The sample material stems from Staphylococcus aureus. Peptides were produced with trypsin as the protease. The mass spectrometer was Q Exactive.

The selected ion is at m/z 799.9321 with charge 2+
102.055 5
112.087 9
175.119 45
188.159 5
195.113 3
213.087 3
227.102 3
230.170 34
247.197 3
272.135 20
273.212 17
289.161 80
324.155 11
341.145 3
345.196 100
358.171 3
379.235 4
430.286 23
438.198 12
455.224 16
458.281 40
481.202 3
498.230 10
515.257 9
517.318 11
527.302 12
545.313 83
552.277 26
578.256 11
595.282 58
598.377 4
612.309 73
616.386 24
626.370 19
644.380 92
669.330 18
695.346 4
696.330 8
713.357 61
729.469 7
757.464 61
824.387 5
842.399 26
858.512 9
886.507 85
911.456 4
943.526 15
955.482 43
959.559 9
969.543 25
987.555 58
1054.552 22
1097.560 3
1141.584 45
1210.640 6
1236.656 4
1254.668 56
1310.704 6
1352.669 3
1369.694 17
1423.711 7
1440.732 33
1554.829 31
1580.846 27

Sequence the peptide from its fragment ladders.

Precursor m/z = 799.9321, charge = 2+, neutral mass = 1597.850 Da.

y ions read from the C-terminal end; the starting point is water plus a proton (19.018):
y1 175.119: +156.101 = R
y2 289.161: +114.042 = N
y4 515.257: +226.096 = a gap consistent with E + P
y5 612.309: +97.052 = P
y6 713.357: +101.048 = T
y7 842.399: +129.042 = E
y8 955.482: +113.083 = L/I
y9 1054.552: +99.070 = V
y10 1141.584: +87.032 = S
y11 1254.668: +113.084 = L/I
What is left from the last y ion to MH+: 344.19 = D with the terminal +229.16

b series, reading in from the N-terminus, initial value a proton (1.007):
b1 345.196: +344.189 = D with the terminal +229.16
b2 458.281: +113.085 = L/I
b3 545.313: +87.032 = S
b4 644.380: +99.067 = V
b5 757.464: +113.084 = L/I
b6 886.507: +129.043 = E
b7 987.555: +101.048 = T
b? 1310.704: +323.149 = a gap consistent with H + W
Delta mass, final b ion to full peptide (MH+ minus water): 270.14 = a gap consistent with N + R

That gives [TMT6plex]-DLSVLETP[226.096]NR; these steps do not settle the rest. Mass does not tell L from I, so L stands for either.

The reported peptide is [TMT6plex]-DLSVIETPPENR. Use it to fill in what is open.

- PE: calculated 226.095, observed 226.096
Whole peptide: calculated 1597.851 Da, measured 1597.850.

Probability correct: 99%
Ions assigned: y1+ (175.119), y2+ (289.161), y4+ (515.257), y5+ (612.309), y6+ (713.357), y7+ (842.399), y8+ (955.482), y9+ (1054.552), y10+ (1141.584), y11+ (1254.668), b1+ (345.196), b2+ (458.281), b3+ (545.313), b4+ (644.380), b5+ (757.464), b6+ (886.507), b7+ (987.555), b10+ (1310.704), y2-NH3+ (272.135), y4-NH3+ (498.230), y5-NH3+ (595.282), y6-H2O+ (695.346), y6-NH3+ (696.330), y7-H2O+ (824.387), y11-H2O+ (1236.656), b3-H2O+ (527.302), b4-H2O+ (626.370), b7-H2O+ (969.543), a2+ (430.286), a3+ (517.318), a4+ (616.386), a5+ (729.469), a6+ (858.512), a7+ (959.559), internal-PP (195.113), internal-PE (227.102), internal-PPE (324.155), internal-PEN (341.145), internal-PPEN (438.198), E immonium (102.055), R-NH3 immonium (112.087), tag ion (230.170)